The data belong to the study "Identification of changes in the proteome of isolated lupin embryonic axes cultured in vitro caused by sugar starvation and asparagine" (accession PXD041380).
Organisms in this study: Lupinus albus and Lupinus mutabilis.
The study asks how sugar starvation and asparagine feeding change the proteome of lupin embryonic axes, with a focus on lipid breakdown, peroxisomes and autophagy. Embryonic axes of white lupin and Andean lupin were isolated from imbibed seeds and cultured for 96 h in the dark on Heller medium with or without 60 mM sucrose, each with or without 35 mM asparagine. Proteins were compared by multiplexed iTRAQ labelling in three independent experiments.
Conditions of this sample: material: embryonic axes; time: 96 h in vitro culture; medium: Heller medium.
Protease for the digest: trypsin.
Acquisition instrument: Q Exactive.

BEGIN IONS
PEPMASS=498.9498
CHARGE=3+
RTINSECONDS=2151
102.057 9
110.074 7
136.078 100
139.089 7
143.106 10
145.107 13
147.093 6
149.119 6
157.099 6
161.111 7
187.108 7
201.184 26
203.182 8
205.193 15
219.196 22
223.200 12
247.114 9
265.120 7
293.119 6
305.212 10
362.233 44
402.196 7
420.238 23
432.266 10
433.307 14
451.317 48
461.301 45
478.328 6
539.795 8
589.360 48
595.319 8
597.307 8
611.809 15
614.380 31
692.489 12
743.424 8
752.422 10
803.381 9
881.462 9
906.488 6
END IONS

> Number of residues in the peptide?
The peptide is 7 residues long.

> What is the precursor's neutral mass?
In daltons, 1493.828, from (m/z − 1.00728) × 3.

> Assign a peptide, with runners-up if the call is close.
  [+304.2054]-GVQYEYK[+304.2054]: high

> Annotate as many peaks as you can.
ion	m/z
whole tag	305.21
b1	362.23
a2	433.31
y1	451.32
b2	461.30
b3	589.36
y2	614.38
y3	743.42
b4	752.42
b5	881.46
y4	906.49